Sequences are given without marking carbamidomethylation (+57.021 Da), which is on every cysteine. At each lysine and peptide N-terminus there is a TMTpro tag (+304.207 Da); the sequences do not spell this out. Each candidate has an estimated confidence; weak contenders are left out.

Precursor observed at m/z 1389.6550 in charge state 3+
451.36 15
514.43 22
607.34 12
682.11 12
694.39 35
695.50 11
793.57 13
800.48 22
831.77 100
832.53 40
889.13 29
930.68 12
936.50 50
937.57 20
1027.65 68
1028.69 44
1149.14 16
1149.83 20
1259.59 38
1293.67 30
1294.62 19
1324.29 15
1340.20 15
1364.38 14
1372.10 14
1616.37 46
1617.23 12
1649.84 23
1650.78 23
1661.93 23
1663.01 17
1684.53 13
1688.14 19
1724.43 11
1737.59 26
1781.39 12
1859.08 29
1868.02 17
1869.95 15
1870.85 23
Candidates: {"QGSGSSQPMEVQ[+0.9840]EGYGFGSGDDPYSSAEPHVSGVK": "doubtful, 35%", "QGSGSSQPMEVQEGYGFGSGDDPYSSAEPHVSGVK via the M+1 peak": "doubtful, 10%", "Q[+0.9840]GSGSSQPMEVQEGYGFGSGDDPYSSAEPHVSGVK": "doubtful, 5%", "QGSGSSQ[+0.9840]PMEVQEGYGFGSGDDPYSSAEPHVSGVK": "doubtful, 5%"}
Precursor neutral mass: 4165.943 Da
Fragment annotation under the best match:
831.77,y13++
1027.65,y7+
936.50,b7+
1616.37,y28++
1028.69,y7+ M+1
1259.59,y22++
694.39,y4+
1293.67,b10+
889.13,y14++
1859.08,b34++ or y34-H2O++
1737.59,b31++
1661.93,y13+
1870.85,b15+
514.43,y7++
937.57,b7+ M+1
1149.83,y30+++
1688.14,b30++
1294.62,b10+ M+1
1663.01,y13+ M+1
1868.02,y34++
1149.14,y20++
451.36,y1+
793.57,y5+
607.34,y3+
930.68,y6+
695.50,y4+ M+1

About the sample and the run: Taxonomy: Homo sapiens. Proteins were subjected to digestion with trypsin. MS2 spectra: CID, acquired on Orbitrap Fusion. Fragment masses are of low resolution, good to about 0.5 m/z.